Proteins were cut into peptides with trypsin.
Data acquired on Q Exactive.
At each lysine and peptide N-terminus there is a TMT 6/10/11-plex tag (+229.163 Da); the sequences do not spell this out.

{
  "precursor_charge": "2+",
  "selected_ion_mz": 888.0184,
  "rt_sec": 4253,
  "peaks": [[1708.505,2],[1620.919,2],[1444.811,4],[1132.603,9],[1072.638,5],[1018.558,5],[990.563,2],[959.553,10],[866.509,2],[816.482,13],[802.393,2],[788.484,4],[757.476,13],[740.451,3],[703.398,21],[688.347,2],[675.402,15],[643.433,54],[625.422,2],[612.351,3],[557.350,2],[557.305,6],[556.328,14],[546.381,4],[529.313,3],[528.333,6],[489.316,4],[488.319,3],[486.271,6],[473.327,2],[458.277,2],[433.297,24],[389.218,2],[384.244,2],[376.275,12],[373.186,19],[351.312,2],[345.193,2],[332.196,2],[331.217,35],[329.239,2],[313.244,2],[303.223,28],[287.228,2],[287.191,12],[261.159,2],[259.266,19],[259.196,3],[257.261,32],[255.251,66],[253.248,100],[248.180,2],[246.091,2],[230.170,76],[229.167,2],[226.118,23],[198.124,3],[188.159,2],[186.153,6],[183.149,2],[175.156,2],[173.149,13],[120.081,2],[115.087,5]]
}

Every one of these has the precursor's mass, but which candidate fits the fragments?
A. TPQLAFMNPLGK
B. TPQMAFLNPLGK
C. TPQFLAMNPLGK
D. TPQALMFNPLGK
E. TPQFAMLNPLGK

The answer is C. Matching the b and y ions to the spectrum gives 11 for A, 10 for B, 14 for C, 11 for D and 12 for E.

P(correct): 99%
Peak assignments: 120.081 [immonium F] | 230.170 [intact tag] | 303.223 [a1] | 331.217 [b1] | 332.196 [int(FLA)] | 373.186 [int(PQF)] | 376.275 [y1] | 389.218 [int(QFL)] | 433.297 [y2] | 486.271 [int(PQFL)] | 528.333 [a3] | 546.381 [y3] | 556.328 [b3] | 557.305 [int(PQFLA)] | 625.422 [y4-H2O] | 643.433 [y4] | 675.402 [a4] | 688.347 [int(PQFLAM)] | 703.398 [b4] | 740.451 [y5-NH3] | 757.476 [y5] | 788.484 [a5] | 816.482 [b5] | 959.553 [y7] | 990.563 [a7] | 1018.558 [b7] | 1072.638 [y8] | 1132.603 [b8] | 1444.811 [y11]